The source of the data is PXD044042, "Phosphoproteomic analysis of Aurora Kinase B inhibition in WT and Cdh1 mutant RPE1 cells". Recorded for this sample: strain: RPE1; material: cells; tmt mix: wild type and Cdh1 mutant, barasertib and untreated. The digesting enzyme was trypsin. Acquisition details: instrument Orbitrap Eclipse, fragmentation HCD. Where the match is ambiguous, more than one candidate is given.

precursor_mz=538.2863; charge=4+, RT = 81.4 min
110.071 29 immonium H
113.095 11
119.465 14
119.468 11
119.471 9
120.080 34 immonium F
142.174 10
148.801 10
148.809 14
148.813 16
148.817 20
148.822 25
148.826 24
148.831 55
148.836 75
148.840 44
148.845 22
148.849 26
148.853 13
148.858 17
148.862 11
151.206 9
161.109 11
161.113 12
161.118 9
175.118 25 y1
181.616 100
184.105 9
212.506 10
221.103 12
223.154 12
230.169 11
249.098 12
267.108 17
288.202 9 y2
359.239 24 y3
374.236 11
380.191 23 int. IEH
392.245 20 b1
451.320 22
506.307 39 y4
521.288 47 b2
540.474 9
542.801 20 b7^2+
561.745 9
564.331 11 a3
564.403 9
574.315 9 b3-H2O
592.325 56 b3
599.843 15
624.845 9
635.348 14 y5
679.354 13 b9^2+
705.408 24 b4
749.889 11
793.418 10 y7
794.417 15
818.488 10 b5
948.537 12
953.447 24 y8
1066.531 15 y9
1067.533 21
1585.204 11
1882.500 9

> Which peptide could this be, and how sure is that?
[TMTpro]-SEAIIEHLC[Carbamidomethyl]ASEFALR (0.99)

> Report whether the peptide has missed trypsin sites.
None present.

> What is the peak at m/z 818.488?
The peak at m/z 818.488 belongs to b5, i.e. the first 5 residues (SEAII), charge 1+.

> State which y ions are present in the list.
y1, y2, y3, y4, y5, y7, y8 and y9.

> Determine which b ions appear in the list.
b1, b2, b3, b4, b5, b7 and b9.